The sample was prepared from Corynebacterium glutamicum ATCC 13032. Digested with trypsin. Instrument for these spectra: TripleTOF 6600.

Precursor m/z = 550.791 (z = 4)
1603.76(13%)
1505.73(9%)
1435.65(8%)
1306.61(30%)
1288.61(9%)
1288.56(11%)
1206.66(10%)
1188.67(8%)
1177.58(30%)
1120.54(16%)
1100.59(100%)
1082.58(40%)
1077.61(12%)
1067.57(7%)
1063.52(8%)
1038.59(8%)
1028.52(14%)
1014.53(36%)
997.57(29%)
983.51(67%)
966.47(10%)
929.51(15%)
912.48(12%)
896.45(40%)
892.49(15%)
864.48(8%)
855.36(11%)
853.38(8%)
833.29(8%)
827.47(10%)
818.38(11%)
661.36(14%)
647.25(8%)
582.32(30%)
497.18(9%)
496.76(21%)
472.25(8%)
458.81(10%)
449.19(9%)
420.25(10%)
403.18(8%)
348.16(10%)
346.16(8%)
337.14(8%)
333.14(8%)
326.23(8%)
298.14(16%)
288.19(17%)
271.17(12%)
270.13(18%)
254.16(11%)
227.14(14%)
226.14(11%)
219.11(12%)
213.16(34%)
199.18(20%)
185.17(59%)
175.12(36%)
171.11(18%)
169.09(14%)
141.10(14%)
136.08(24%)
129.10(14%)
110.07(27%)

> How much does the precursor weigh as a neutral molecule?
2199.135 Da, the result of (m/z minus 1.00728) times 4.

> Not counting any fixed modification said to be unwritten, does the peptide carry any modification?
No modifications to list.

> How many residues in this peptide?
20 residues in total.

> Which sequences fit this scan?
IVLLGTPAEEGHSGKEYMIR, probability 0.99

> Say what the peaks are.
110.07	H immonium
136.08	Y immonium
175.12	y_1
185.17	a_2
213.16	b_2
271.17	y_2-NH3
298.14	int PAE
582.32	y_4
896.45	y_7
966.47	y_8-NH3
983.51	y_8
1120.54	y_9
1177.58	y_10
1288.61	y_11-H2O
1306.61	y_11
1435.65	y_12
1603.76	y_14

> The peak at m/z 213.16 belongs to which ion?
For m/z 213.16, the assignment is b_2: the first 2 residues (IV), charge 1+.

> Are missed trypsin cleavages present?
Yes: after K15 (1 in all).

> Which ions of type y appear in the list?
y1, y4, y7, y8, y9, y10, y11, y12 and y14.